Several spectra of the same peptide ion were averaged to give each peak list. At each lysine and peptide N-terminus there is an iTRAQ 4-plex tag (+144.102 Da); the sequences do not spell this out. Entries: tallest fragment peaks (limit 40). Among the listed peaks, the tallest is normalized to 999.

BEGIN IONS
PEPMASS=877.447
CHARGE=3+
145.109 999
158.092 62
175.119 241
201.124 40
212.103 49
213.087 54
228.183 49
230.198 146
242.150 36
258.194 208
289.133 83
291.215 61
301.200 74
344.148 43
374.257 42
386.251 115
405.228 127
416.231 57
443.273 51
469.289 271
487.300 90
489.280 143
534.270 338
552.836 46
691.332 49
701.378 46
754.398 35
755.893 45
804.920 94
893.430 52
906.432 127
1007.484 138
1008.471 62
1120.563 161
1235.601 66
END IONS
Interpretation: IQTMTTSDTKDITGTVDEVMR [confident]
PTMs: only the fixed ones
Formula: C103[13C]6H188N28[15N]2O40S2
Calculated monoisotopic mass: 2629.3183 Da
Share of listed intensity explained: 87%
Cleavages seen: 12 of 20
Source protein: 4-hydroxy-3-methylbut-2-en-1-yl diphosphate synthase (ferredoxin), chloroplastic (ISPG, F4K0E8)
Organism: Arabidopsis thaliana
Fragment matches: 145.109 whole tag, 534.270 y4, 469.289 b3-H2O, 175.119 y1, 258.194 b1, 1120.563 y10, 230.198 a1, 489.280 internal DTK, 1007.484 y9, 405.228 y3, 906.432 y8, 386.251 b2, 804.920 y13(2+), 487.300 b3, 289.133 y2-NH3, 1235.601 y11, 158.092 y1-NH3, 1008.471 y9 M+1, 701.378 b5-H2O, 755.893 b11(2+), 344.148 internal VDE, 374.257 internal TK, 201.124 internal TV, 754.398 y12(2+)

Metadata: Source organism: Arabidopsis thaliana. Precursors were fragmented using HCD.